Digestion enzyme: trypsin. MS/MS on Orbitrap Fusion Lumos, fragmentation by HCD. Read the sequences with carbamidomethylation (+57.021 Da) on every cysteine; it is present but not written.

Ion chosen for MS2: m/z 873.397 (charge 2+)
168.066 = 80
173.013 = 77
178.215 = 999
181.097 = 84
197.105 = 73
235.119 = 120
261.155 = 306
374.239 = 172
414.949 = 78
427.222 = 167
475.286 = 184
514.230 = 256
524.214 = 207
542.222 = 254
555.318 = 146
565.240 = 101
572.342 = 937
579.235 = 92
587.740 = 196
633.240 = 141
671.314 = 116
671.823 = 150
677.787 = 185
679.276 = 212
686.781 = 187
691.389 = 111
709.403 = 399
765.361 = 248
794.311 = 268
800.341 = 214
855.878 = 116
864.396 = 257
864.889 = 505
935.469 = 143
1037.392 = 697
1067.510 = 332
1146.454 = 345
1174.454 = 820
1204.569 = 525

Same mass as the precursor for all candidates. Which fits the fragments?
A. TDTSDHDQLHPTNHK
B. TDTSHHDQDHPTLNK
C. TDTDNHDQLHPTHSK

(B)

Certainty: 99%
Annotation: y2 261.16, y3 374.24, y4 475.29, y5 572.34, y6 709.40, y9 1067.51, y10 1204.57, y11++ 671.31, y13++ 765.36, b5 542.22, b6 679.28, b7 794.31, b9 1037.39, b10 1174.45, b10++ 587.74, b12++ 686.78, b14++ 800.34, y5-NH3 555.32, y6-H2O 691.39, y8-NH3 935.47, b5-H2O 524.21, b12-H2O++ 677.79, a10 1146.45, parent-H2O++ 864.40, parent-NH3++ 864.89, int HP 235.12